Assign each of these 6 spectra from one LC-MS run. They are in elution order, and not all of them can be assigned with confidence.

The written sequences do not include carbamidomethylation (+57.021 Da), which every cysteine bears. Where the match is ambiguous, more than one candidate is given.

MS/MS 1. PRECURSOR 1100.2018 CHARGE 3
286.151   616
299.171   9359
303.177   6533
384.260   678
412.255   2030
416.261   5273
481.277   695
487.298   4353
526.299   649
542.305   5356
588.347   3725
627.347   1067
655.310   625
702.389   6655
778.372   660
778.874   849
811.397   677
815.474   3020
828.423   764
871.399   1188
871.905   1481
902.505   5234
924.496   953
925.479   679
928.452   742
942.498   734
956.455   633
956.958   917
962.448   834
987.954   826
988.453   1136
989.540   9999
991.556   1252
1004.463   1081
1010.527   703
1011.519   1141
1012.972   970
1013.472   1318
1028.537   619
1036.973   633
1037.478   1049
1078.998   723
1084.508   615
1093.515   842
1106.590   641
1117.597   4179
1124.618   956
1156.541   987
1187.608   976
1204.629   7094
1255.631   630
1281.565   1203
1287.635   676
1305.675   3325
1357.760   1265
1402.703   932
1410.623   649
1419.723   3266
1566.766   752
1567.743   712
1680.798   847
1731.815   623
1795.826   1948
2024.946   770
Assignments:
y2-NH3: 286.151
b3: 299.171
y2: 303.177
a4: 384.260
b4: 412.255
y3: 416.261
y4: 487.298
b5: 526.299
y5: 588.347
b6: 627.347
y6: 702.389
b8-NH3: 811.397
y7: 815.474
b8: 828.423
y8: 902.505
y17²⁺: 962.448
y9: 989.540
y18-NH3²⁺: 1004.463
b10-H2O: 1010.527
b10-NH3: 1011.519
y18²⁺: 1012.972
y18²⁺ 13C: 1013.472
b10: 1028.537
y10: 1117.597
y11-NH3: 1187.608
y11: 1204.629
b12-NH3: 1255.631
y12: 1305.675
y13-NH3: 1402.703
y13: 1419.723
y14: 1566.766
y15: 1680.798
y16: 1795.826
y18: 2024.946
Best candidate: AQVINTNSLSLMTQN[+0.9840]NM[+15.9949]NTSQSSLNTAIQR isolated at M+2
Chance of being right: 0.65
Other candidates: AQVINTNSLSLMTQNN[+0.9840]M[+15.9949]NTSQSSLNTAIQR isolated at M+2 (prob. 0.20)
Observed mass: 3297.584 Da (M+2 peak)

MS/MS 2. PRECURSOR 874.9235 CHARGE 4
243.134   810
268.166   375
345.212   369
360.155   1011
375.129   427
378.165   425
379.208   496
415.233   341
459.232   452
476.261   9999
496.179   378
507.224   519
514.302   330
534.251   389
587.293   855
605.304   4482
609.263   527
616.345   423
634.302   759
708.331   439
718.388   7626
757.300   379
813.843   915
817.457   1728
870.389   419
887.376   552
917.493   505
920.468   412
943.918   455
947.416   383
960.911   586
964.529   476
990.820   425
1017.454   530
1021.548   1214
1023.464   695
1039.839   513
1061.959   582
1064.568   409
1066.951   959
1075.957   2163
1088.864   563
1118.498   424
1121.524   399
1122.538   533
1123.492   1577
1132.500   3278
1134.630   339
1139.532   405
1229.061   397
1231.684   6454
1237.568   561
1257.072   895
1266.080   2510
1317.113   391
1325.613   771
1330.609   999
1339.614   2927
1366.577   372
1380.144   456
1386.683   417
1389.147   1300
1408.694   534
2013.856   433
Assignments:
internal LE: 243.134
internal PLG: 268.166
b3-H2O: 360.155
b3: 378.165
y3: 379.208
internal PLGF: 415.233
y4-NH3: 459.232
y4: 476.261
internal NEDH: 496.179
b4-H2O: 507.224
internal PLGFV: 514.302
y5-H2O: 587.293
y5: 605.304
y11²⁺: 616.345
y6: 718.388
y7: 817.457
y16²⁺: 920.468
y8: 964.529
y25³⁺: 990.820
y9: 1021.548
y26³⁺: 1039.839
b17-H2O²⁺: 1066.951
b17²⁺: 1075.957
y27³⁺: 1088.864
b9-H2O: 1121.524
y28³⁺: 1122.538
b18-H2O²⁺: 1123.492
b18²⁺: 1132.500
y10: 1134.630
b9: 1139.532
b20-NH3²⁺: 1229.061
y11: 1231.684
b20²⁺: 1237.568
b21-H2O²⁺: 1257.072
b21²⁺: 1266.080
b22-H2O²⁺: 1330.609
b22²⁺: 1339.614
b23-H2O²⁺: 1380.144
b23²⁺: 1389.147
b16: 2013.856
Best candidate: ETFFLTRDECQEVNEDHIPLGFVLEPFGR isolated at M+2
Chance of being right: 0.99
Backbone bonds with an ion: 17 of 28; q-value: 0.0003; Observed mass: 3495.665 Da (M+2 peak)

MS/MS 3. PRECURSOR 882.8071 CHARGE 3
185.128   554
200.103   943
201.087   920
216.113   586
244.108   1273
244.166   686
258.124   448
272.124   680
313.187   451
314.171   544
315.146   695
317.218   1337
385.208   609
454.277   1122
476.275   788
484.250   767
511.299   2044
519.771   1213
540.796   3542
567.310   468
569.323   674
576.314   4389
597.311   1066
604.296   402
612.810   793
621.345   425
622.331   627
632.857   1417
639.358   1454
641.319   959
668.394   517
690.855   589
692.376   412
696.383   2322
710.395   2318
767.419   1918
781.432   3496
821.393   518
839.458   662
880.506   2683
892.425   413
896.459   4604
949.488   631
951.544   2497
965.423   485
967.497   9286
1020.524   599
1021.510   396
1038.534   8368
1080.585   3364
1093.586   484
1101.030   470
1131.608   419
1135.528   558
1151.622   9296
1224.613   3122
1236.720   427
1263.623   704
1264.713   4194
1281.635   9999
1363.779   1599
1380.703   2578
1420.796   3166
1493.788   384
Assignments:
internal AL: 185.128
b3: 200.103
internal AE: 201.087
internal GW-CO: 216.113
internal GW: 244.108
internal WA: 258.124
internal AEA: 272.124
b4: 313.187
internal LAE: 314.171
internal GWA: 315.146
y3: 317.218
internal ALAE: 385.208
y4: 454.277
b10²⁺: 476.275
y10²⁺: 484.250
y5: 511.299
y11²⁺: 519.771
b11²⁺: 540.796
b12-H2O²⁺: 567.310
a6: 569.323
b12²⁺: 576.314
b6: 597.311
y12-NH3²⁺: 604.296
y12²⁺: 612.810
y6-NH3: 622.331
b13²⁺: 632.857
y6: 639.358
y13²⁺: 641.319
y14²⁺: 690.855
b7: 696.383
y7: 710.395
b8: 767.419
y8: 781.432
b17²⁺: 839.458
b9: 880.506
y9: 896.459
y10-H2O: 949.488
b10: 951.544
y10: 967.497
y11-H2O: 1020.524
y11-NH3: 1021.510
y11: 1038.534
b11: 1080.585
b12: 1151.622
y12: 1224.613
y13-H2O: 1263.623
b13: 1264.713
y13: 1281.635
b14: 1363.779
y14: 1380.703
b15: 1420.796
y15: 1493.788
Best candidate: GAALFHVALAEALVGWAADAAQGHGLK isolated at M+2
Chance of being right: 0.99
Backbone bonds with an ion: 21 of 26; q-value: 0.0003; Observed mass: 2645.399 Da (M+2 peak)

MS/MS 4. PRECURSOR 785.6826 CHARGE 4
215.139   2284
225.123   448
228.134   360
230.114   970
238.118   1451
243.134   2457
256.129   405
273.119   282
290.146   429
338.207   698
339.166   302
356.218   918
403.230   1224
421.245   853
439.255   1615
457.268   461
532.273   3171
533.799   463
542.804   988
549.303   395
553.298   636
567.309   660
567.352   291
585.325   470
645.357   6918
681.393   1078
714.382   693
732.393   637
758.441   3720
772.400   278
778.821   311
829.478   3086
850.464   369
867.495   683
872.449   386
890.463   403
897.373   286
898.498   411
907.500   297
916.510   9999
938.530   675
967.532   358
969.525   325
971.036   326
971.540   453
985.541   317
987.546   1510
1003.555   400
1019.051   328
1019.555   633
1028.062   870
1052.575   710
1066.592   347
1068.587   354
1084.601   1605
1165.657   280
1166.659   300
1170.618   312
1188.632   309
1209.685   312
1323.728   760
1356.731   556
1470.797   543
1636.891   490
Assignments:
a2: 215.139
b2-H2O: 225.123
internal LN: 228.134
internal TQ: 230.114
internal PAS-H2O: 238.118
b2: 243.134
internal PAS: 256.129
y2-NH3: 273.119
y2: 290.146
b3-H2O: 338.207
b3: 356.218
y3: 403.230
b4-H2O: 439.255
b4: 457.268
y4: 532.273
y10-H2O²⁺: 533.799
y10²⁺: 542.804
internal PLLDN: 553.298
b5-H2O: 567.309
b5: 585.325
y5: 645.357
b6-H2O: 714.382
b6: 732.393
y6: 758.441
y7: 829.478
b8-H2O: 872.449
b8: 890.463
y8-H2O: 898.498
y8: 916.510
y18-NH3²⁺: 967.532
b18²⁺: 971.036
b18²⁺ 13C: 971.540
b9-H2O: 985.541
y9: 987.546
b9: 1003.555
b19-H2O²⁺: 1019.051
b19-NH3²⁺: 1019.555
b19²⁺: 1028.062
y10-H2O: 1066.592
y20²⁺: 1068.587
y10: 1084.601
b11-H2O: 1170.618
b11: 1188.632
y15: 1636.891
Best candidate: ELLTQFGTLNASVKPLLDNPASAILEIDR isolated at M+1
Chance of being right: 0.99
Backbone bonds with an ion: 19 of 28; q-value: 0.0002; Observed mass: 3138.701 Da (M+1 peak)

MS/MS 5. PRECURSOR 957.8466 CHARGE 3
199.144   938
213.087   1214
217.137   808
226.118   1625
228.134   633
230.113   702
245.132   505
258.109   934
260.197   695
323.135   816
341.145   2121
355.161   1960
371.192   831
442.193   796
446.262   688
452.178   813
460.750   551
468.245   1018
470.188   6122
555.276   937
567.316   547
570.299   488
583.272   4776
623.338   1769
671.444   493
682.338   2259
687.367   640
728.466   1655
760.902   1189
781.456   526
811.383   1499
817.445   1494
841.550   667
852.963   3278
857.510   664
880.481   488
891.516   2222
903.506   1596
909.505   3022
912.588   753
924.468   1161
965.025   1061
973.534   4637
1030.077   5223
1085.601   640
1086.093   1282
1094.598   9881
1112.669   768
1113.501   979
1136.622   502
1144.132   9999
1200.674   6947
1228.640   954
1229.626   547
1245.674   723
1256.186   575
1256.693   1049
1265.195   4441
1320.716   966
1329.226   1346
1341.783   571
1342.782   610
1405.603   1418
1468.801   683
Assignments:
b2: 213.087
internal PQ: 226.118
internal QE-CO: 230.113
internal QE: 258.109
b3-H2O: 323.135
b3: 341.145
internal PQE: 355.161
internal QEL: 371.192
a4: 442.193
y7²⁺: 446.262
b4-H2O: 452.178
internal PQEL: 468.245
b4: 470.188
a5: 555.276
internal PQELV: 567.316
b5: 583.272
y11²⁺: 623.338
b6: 682.338
y12²⁺: 687.367
y13²⁺: 760.902
b7: 811.383
y14²⁺: 817.445
y15²⁺: 852.963
y7: 891.516
y16²⁺: 909.505
b8: 924.468
y17-NH3²⁺: 965.025
y17²⁺: 973.534
y18²⁺: 1030.077
y19-H2O²⁺: 1085.601
y19-NH3²⁺: 1086.093
y19²⁺: 1094.598
y20²⁺: 1144.132
y21²⁺: 1200.674
y11-NH3: 1228.640
y11: 1245.674
y22-H2O²⁺: 1256.186
y22-NH3²⁺: 1256.693
y22²⁺: 1265.195
y23-NH3²⁺: 1320.716
y23²⁺: 1329.226
Best candidate: DPQELVELQIALFQPAADNVLAYRR isolated at M+2
Chance of being right: 0.99
Backbone bonds with an ion: 14 of 24; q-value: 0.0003; Observed mass: 2870.518 Da (M+2 peak)

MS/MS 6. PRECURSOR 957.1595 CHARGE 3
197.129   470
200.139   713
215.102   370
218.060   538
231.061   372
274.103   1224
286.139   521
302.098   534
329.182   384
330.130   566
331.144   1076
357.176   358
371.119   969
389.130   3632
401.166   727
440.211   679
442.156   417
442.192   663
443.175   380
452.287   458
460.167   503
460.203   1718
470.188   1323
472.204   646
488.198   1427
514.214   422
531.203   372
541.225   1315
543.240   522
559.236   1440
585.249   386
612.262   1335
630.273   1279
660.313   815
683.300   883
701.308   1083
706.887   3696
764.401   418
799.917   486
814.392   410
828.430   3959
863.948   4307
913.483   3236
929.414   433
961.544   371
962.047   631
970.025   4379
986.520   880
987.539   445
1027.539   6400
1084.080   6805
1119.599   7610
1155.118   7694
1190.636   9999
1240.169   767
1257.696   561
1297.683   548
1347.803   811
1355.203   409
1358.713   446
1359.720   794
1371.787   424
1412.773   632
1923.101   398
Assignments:
internal DV: 215.102
internal DD: 231.061
b3: 274.103
internal DVA: 286.139
internal ADD: 302.098
internal DDV: 330.130
internal DVAA: 357.176
b4-H2O: 371.119
b4: 389.130
internal ADDV: 401.166
a5: 460.203
b5-H2O: 470.188
b5: 488.198
b6-H2O: 541.225
b6: 559.236
b7-H2O: 612.262
b7: 630.273
y6: 660.313
b8-H2O: 683.300
b8: 701.308
y13²⁺: 706.887
y14²⁺: 764.401
y15²⁺: 799.917
b9: 814.392
y16²⁺: 828.430
y17²⁺: 863.948
y18²⁺: 913.483
b10: 929.414
y19²⁺: 970.025
y9: 986.520
y20²⁺: 1027.539
y21²⁺: 1084.080
y22²⁺: 1119.599
y23²⁺: 1155.118
y24²⁺: 1190.636
y25²⁺: 1240.169
y26²⁺: 1297.683
y27²⁺: 1355.203
y13: 1412.773
Best candidate: SADDVAAALDLVAGADALIEGLRPGAMER isolated at M+2
Chance of being right: 0.99
Backbone bonds with an ion: 17 of 28; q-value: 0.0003; Observed mass: 2868.457 Da (M+2 peak)

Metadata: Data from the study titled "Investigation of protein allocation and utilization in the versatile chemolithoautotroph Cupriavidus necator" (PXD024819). The material is from Cupriavidus necator H16. Experimental condition: strain: H16 (DSM 428); genome: GCA_000009285.2; material: whole cells; setting: chemostat steady state; medium: minimal medium, ammonium limitation (fructose carbon source); dilution rate: 0.20 per hour. Protease for the digest: trypsin. The fragmentation method was HCD, and the measurements were made on Q Exactive HF.